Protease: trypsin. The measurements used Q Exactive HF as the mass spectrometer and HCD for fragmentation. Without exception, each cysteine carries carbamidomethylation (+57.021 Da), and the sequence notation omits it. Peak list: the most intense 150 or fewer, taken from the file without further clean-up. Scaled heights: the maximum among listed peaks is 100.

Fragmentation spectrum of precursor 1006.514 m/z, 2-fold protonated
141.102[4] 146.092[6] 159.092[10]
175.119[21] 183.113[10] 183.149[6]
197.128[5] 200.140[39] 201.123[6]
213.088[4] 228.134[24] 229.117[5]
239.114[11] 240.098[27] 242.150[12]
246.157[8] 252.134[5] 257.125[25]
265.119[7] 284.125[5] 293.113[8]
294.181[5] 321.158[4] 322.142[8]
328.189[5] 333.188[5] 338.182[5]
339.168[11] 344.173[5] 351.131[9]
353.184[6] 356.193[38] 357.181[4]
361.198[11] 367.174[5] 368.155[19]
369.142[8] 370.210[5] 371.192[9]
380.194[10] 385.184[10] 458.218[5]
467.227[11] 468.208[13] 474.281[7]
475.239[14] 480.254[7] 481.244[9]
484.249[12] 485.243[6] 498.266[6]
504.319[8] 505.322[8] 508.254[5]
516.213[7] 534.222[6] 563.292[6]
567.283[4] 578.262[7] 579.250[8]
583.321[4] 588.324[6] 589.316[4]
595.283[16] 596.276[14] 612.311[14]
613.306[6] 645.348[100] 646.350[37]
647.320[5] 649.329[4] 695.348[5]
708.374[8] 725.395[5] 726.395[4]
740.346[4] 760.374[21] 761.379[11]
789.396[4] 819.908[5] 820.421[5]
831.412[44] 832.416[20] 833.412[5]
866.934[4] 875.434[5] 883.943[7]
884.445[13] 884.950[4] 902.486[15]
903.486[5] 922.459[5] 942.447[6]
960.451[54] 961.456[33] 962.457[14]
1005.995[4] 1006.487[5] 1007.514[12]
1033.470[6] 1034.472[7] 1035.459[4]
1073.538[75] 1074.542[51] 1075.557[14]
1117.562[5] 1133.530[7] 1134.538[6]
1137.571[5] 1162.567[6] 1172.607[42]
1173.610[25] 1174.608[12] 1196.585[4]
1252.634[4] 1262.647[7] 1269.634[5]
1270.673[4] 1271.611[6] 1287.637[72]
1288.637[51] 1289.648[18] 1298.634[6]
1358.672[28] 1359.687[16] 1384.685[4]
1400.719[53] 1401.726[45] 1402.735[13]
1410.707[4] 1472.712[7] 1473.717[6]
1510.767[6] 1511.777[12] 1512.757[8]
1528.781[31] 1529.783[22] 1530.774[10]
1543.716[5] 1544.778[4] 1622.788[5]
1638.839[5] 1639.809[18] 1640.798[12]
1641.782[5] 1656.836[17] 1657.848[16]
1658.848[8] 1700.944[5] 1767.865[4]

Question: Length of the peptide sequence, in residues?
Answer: The peptide is 17 residues long.

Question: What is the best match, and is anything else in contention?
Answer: NLQQQLDVLEADGLNWR
Probability correct: 0.99

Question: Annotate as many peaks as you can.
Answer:
* 645.348 = y5
* 1073.538 = y9
* 1287.637 = y11
* 960.451 = y8
* 1400.719 = y12
* 1288.637 = y11 iso1
* 1074.542 = y9 iso1
* 1401.726 = y12 iso1
* 831.412 = y7
* 1172.607 = y10
* 200.140 = a2
* 356.193 = b3
* 646.350 = y5 iso1
* 961.456 = y8 iso1
* 1528.781 = y13
* 257.125 = int QQ
* 1173.610 = y10 iso1
* 228.134 = b2
* 1529.783 = y13 iso1
* 175.119 = y1
* 760.374 = y6
* 832.416 = y7 iso1
* 1639.809 = y14-NH3
* 1289.648 = y11 iso2
* 1656.836 = y14
* 1657.848 = y14 iso1
* 595.283 = b5-NH3
* 475.239 = y3
* 612.311 = b5
* 962.457 = y8 iso2
* 884.445 = y15-NH3^2+
* 1402.735 = y12 iso2
* 242.150 = int LQ
* 1174.608 = y10 iso2
* 484.249 = b4
* 467.227 = b4-NH3
* 339.168 = b3-NH3
* 361.198 = y2
* 761.379 = y6 iso1
* 159.092 = W immonium
* 385.184 = int QQQ
* 1530.774 = y13 iso2
* 1658.848 = y14 iso2
* 708.374 = b6-NH3
* 883.943 = y15-H2O^2+
* 498.266 = int LQQQ
* 201.123 = int LD-CO
* 1510.767 = y13-H2O
* 588.324 = y4
* 942.447 = y8-H2O
* 370.210 = int LQQ
* 458.218 = y3-NH3
* 1638.839 = y14-H2O
* 725.395 = b6
* 922.459 = b8-NH3
* 229.117 = int LD
* 328.189 = int LDV
* 819.908 = y14-H2O^2+
* 338.182 = b3-H2O
* 1269.634 = y11-H2O
* 344.173 = y2-NH3
* 833.412 = y7 iso2
* 884.950 = y15-NH3^2+ iso1
* 1767.865 = y15-NH3
* 726.395 = b6 iso1

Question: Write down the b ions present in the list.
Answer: b2, b3, b4, b5 and b6.

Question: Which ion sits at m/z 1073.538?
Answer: m/z 1073.538: y9, the last 9 residues (LEADGLNWR), charge 1+.

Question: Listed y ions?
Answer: y1, y2, y3, y4, y5, y6, y7, y8, y9, y10, y11, y12, y13 and y14.

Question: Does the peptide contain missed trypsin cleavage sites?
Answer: No missed cleavages.